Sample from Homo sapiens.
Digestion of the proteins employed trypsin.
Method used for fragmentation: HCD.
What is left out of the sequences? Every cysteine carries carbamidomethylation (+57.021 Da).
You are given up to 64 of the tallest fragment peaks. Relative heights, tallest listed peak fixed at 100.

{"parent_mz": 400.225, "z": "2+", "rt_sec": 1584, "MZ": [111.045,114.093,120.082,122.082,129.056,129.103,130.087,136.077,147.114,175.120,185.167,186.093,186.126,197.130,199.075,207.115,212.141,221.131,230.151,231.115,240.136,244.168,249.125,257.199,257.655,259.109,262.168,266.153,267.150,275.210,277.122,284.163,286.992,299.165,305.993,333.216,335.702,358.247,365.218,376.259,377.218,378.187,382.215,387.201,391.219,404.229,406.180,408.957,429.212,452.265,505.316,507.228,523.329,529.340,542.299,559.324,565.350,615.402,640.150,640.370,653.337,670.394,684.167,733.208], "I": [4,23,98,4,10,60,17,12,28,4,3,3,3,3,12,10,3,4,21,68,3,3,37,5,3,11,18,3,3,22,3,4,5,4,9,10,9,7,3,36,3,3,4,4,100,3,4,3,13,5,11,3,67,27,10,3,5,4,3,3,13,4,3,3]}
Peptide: EFFTKK 0.99
Elemental formula: C39H58N8O10
Neutral mass: 798.435 Da
Peak annotations: 147.114 y1+, 275.210 y2+, 376.259 y3+, 523.329 y4+, 262.168 y4++, 670.394 y5+, 335.702 y5++, 277.122 b2+, 653.337 b5+, 129.103 y1-H2O+, 130.087 y1-NH3+, 257.199 y2-H2O+, 358.247 y3-H2O+, 505.316 y4-H2O+, 259.109 b2-H2O+, 406.180 b3-H2O+, 507.228 b4-H2O+, 249.125 a2+, 391.219 parent-H2O++, 212.141 internal TK-H2O, 230.151 internal TK, 377.218 internal FTK, 120.082 imm. F